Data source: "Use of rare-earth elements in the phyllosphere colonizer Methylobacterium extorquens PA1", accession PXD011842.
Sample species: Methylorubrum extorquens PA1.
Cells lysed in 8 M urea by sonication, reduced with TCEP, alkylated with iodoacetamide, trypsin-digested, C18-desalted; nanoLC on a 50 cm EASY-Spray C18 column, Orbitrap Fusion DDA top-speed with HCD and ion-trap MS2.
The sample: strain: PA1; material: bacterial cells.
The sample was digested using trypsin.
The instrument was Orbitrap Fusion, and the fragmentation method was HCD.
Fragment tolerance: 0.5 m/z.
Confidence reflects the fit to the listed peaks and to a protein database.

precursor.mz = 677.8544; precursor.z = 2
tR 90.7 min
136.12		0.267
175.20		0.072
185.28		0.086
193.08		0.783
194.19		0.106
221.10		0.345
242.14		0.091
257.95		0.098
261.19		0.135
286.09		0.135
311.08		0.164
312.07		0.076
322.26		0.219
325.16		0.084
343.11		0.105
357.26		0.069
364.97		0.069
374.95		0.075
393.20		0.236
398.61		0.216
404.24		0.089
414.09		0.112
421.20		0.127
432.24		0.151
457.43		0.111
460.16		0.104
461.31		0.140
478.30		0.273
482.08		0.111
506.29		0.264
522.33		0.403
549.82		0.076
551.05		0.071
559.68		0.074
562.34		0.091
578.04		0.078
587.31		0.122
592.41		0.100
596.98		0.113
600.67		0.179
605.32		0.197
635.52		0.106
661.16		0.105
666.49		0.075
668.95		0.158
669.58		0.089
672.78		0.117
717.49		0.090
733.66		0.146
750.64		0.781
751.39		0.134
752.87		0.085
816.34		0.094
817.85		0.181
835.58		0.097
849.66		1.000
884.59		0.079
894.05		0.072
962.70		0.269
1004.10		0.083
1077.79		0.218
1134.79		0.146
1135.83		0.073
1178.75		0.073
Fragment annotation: 175.20 is y1, 322.26 is y2, 421.20 is y3, 522.33 is y4, 635.52 is y5, 750.64 is y6, 849.66 is y7, 962.70 is y8, 482.08 is y8^2+, 1077.79 is y9, 1134.79 is y10, 221.10 is b2, 393.20 is b4, 506.29 is b5, 605.32 is b6, 404.24 is y3-NH3, 374.95 is b4-H2O, 587.31 is b6-H2O, 193.08 is a2, 478.30 is a5, 668.95 is prec-H2O^2+, 136.12 is imm(Y), 1135.83 is y10 isotope
Peptide matches:
- GYGDIVDLTVFR (prob. 0.99)
Molecular formula: C62H95N15O19 | Calculated monoisotopic mass: 1353.6929 Da | Precursor error: +1.0 ppm | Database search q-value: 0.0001